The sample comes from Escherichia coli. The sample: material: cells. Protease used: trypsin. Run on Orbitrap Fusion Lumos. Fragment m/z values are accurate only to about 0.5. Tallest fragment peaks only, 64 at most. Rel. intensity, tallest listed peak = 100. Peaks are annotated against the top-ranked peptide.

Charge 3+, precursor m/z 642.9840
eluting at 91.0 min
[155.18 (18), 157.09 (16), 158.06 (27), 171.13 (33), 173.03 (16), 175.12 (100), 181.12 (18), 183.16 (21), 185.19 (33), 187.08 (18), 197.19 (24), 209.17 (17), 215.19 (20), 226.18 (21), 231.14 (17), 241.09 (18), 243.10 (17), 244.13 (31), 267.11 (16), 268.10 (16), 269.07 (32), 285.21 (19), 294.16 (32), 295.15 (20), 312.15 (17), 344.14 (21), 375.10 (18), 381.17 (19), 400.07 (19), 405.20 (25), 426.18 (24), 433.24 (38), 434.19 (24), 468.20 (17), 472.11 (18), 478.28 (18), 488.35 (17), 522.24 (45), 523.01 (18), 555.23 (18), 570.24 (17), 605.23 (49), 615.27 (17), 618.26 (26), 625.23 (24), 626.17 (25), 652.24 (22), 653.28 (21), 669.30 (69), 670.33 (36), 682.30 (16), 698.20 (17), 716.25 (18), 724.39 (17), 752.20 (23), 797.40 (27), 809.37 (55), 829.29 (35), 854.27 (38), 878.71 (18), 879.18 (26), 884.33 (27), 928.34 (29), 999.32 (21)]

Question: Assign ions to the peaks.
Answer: 175.12 is y1, 375.10 is y3, 522.24 is y4, 669.30 is y5, 797.40 is y6, 615.27 is y10^2+, 879.18 is y14^2+, 171.13 is b2, 884.33 is b8, 157.09 is y1-H2O, 158.06 is y1-NH3, 652.24 is y5-NH3, 928.34 is y15^2+ or y7, 670.33 is y5 13C

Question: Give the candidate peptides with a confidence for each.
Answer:
#1 AVLEERADDMKFFAER [almost certain]

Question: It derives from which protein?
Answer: Asparagine--tRNA ligase (asnS, P58694), residues 276 to 291.

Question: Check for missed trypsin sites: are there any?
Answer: Missed after R6 and K11; count 2.

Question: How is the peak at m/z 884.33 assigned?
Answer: The peak at m/z 884.33 is assigned to b8, which represents the first 8 residues (AVLEERAD), charge 1+.